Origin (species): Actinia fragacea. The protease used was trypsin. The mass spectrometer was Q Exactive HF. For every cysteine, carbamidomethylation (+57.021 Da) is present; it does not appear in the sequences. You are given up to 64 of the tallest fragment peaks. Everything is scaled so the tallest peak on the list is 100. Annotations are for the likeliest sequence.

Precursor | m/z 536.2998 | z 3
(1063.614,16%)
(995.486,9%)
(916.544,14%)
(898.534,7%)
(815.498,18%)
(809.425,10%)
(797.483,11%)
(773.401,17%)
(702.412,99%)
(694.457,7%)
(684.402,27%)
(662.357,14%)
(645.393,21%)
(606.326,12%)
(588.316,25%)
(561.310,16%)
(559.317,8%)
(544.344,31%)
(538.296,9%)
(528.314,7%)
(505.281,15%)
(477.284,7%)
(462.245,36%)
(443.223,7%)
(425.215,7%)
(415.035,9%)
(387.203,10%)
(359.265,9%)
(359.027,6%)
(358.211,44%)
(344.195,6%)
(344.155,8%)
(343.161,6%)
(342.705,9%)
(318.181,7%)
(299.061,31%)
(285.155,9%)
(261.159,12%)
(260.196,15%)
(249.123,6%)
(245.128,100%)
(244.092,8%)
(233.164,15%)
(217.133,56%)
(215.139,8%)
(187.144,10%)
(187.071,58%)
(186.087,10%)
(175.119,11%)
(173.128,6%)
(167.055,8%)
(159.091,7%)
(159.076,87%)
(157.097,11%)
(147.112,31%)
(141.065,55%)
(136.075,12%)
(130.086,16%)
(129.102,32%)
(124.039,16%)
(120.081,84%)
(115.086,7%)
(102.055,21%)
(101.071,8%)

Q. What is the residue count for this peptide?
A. A total of 15 residues.

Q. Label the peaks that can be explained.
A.
245.128 → internal-PF
702.412 → y7
159.076 → a2
120.081 → F immonium
187.071 → b2
217.133 → internal-PF-CO
358.211 → internal-PFI
129.102 → y1-H2O
147.112 → y1
544.344 → y5
684.402 → y7-H2O
102.055 → E immonium
645.393 → y6
815.498 → y8
1063.614 → y10
130.086 → y1-NH3
233.164 → internal-FI-CO
505.281 → internal-PFIF
260.196 → y2
916.544 → y9
261.159 → internal-FI
606.326 → internal-PFIFT
797.483 → y8-H2O
187.144 → internal-TL-CO
186.087 → internal-GQ
342.705 → y7-H2O^2
359.265 → y3
285.155 → internal-GQV
215.139 → internal-TL
101.071 → Q immonium
344.155 → internal-GTGQ
898.534 → y9-H2O
249.123 → internal-FT

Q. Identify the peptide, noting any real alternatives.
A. GEPFIFTLGTGQVIK [0.99]

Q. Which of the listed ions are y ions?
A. y1, y2, y3, y5, y6, y7, y8, y9 and y10.

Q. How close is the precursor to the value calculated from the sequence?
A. From the calculated m/z, 536.2995, an error of +0.6 ppm follows.

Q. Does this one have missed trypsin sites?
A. No, none.

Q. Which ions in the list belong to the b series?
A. b2.